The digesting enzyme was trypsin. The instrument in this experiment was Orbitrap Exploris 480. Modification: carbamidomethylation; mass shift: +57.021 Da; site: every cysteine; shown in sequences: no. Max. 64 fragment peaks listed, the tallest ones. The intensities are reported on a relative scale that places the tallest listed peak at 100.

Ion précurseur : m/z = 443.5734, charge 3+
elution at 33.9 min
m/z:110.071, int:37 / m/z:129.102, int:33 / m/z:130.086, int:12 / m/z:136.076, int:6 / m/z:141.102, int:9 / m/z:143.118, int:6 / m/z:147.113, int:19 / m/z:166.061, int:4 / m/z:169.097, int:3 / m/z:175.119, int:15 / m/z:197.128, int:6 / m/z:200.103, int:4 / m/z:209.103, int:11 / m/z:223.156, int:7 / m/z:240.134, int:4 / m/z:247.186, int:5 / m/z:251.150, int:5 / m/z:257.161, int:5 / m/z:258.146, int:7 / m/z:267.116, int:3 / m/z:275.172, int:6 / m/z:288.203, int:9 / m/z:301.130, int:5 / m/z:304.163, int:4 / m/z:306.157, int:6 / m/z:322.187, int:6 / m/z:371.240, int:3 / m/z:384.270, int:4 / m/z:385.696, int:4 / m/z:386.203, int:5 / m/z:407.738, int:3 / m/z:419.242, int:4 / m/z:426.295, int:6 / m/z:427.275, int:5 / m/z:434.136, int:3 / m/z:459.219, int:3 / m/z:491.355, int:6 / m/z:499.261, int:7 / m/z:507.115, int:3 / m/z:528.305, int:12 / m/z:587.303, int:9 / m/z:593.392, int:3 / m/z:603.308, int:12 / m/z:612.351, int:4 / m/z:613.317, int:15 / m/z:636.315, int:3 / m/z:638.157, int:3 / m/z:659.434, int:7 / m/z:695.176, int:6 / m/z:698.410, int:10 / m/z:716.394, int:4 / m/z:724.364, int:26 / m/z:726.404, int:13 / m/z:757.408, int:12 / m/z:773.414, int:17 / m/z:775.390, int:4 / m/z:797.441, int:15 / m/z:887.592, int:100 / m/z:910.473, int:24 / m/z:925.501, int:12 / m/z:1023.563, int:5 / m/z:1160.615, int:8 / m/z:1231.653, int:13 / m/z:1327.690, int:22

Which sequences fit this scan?
PAHIHGLAQEQK (0.99)

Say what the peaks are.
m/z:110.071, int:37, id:imm H / m/z:129.102, int:33, id:y1-18 / m/z:130.086, int:12, id:y1-17 / m/z:136.076, int:6, id:unknown / m/z:141.102, int:9, id:a2 / m/z:143.118, int:6, id:unknown / m/z:147.113, int:19, id:y1 / m/z:166.061, int:4, id:unknown / m/z:169.097, int:3, id:b2 / m/z:175.119, int:15, id:unknown / m/z:197.128, int:6, id:unknown / m/z:200.103, int:4, id:unknown / m/z:209.103, int:11, id:unknown / m/z:223.156, int:7, id:unknown / m/z:240.134, int:4, id:unknown / m/z:247.186, int:5, id:unknown / m/z:251.150, int:5, id:unknown / m/z:257.161, int:5, id:y2-18 / m/z:258.146, int:7, id:y2-17 / m/z:267.116, int:3, id:unknown / m/z:275.172, int:6, id:y2 / m/z:288.203, int:9, id:unknown / m/z:301.130, int:5, id:unknown / m/z:304.163, int:4, id:unknown / m/z:306.157, int:6, id:b3 / m/z:322.187, int:6, id:int(AHI) / m/z:371.240, int:3, id:unknown / m/z:384.270, int:4, id:unknown / m/z:385.696, int:4, id:unknown / m/z:386.203, int:5, id:y3-18 / m/z:407.738, int:3, id:unknown / m/z:419.242, int:4, id:b4 / m/z:426.295, int:6, id:unknown / m/z:427.275, int:5, id:unknown / m/z:434.136, int:3, id:unknown / m/z:459.219, int:3, id:unknown / m/z:491.355, int:6, id:unknown / m/z:499.261, int:7, id:unknown / m/z:507.115, int:3, id:unknown / m/z:528.305, int:12, id:unknown / m/z:587.303, int:9, id:unknown / m/z:593.392, int:3, id:unknown / m/z:603.308, int:12, id:y5 / m/z:612.351, int:4, id:unknown / m/z:613.317, int:15, id:b6 / m/z:636.315, int:3, id:unknown / m/z:638.157, int:3, id:unknown / m/z:659.434, int:7, id:unknown / m/z:695.176, int:6, id:unknown / m/z:698.410, int:10, id:a7 / m/z:716.394, int:4, id:y6 / m/z:724.364, int:26, id:unknown / m/z:726.404, int:13, id:b7 / m/z:757.408, int:12, id:unknown / m/z:773.414, int:17, id:y7 / m/z:775.390, int:4, id:unknown / m/z:797.441, int:15, id:b8 / m/z:887.592, int:100, id:unknown / m/z:910.473, int:24, id:y8 / m/z:925.501, int:12, id:b9 / m/z:1023.563, int:5, id:y9 / m/z:1160.615, int:8, id:y10 / m/z:1231.653, int:13, id:y11 / m/z:1327.690, int:22, id:unknown

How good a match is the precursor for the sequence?
The calculated value is m/z 443.5738, and the resulting error is -1.0 ppm.